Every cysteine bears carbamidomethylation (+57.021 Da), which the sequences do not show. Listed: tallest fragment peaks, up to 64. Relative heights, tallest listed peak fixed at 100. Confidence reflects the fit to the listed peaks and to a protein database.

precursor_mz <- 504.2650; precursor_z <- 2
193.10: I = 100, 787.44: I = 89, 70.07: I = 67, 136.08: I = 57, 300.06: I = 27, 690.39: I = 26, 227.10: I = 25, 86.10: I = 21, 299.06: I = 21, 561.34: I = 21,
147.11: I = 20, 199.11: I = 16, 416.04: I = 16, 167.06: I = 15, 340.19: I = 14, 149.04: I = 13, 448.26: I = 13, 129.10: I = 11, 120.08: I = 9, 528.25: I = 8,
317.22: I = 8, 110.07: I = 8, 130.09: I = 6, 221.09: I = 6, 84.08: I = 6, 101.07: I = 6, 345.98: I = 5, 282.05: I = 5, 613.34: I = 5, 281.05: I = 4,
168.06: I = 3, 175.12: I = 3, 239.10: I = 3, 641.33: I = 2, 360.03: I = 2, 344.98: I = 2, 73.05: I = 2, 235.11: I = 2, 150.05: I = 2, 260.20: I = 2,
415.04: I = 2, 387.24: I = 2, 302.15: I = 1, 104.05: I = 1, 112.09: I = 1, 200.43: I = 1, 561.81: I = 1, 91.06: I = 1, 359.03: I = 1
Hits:
  GYPEIMGIK - almost certain, 99%
Chemical formula: C46H74N10O13S | Theoretical neutral mass: 1006.5158 Da | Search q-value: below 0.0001 | Observed mass: 1006.515 Da | Order not shown by the fragments: G1-Y2
Peak identities:
imm. P 70.07
imm. K-NH3 84.08
imm. L/I 86.10
imm. M 104.05
y1-H2O 129.10
y1-NH3 130.09
imm. Y 136.08
y1 147.11
a2 193.10
int PE-CO 199.11
b2 221.09
int PE 227.10
y2 260.20
int IMG 302.15
y3 317.22
int PEI 340.19
y4 448.26
int PEIMG 528.25
y5 561.34
int PEIMGI 641.33
y6 690.39
y7 787.44

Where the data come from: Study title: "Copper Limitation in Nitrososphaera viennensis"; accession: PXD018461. This one is from Nitrososphaera viennensis EN76. Conditions of this sample: strain: EN76; material: cells; treatment: copper limitation (TETA chelator); time: 13 days; extract: TRIzol protein extract. The peptides come from proteins digested with trypsin. Measurements were performed with Q Exactive Plus as the instrument. The software merged each recognised isotope cluster into one peak at charge 1.